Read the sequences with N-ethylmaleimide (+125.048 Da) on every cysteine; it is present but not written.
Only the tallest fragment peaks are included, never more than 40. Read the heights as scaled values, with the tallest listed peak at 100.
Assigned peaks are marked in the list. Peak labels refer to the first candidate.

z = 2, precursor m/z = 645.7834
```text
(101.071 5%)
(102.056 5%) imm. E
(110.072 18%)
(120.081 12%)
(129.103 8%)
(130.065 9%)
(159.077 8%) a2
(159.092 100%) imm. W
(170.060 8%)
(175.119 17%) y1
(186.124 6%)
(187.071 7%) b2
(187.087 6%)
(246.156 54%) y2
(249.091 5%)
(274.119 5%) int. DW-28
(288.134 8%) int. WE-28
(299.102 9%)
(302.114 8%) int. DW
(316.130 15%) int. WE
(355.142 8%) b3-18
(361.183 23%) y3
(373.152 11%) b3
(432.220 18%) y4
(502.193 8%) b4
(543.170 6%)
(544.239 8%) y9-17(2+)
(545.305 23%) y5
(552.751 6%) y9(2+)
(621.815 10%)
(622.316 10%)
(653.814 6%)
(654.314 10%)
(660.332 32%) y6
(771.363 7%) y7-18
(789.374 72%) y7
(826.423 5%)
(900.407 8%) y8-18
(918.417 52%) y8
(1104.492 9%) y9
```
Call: ADWEEDLADAR
Confidence: almost certain
Modifications: none
Theoretical neutral mass: 1289.5524 Da
Mass error: -0.1 ppm
Matched intensity: 79%
Source protein: THO complex subunit 2 (tho2, E2QCS8)
Location: 352-362
Order taken from the database: A1-D2

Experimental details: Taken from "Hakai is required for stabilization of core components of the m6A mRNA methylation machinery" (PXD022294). Species of origin: Drosophila melanogaster. Sample conditions: strain: S2R+; material: cells; genotype: control knockdown (lacZ dsRNA). Digestion of the proteins employed trypsin. Precursors were fragmented using HCD; instrument: Q Exactive Plus.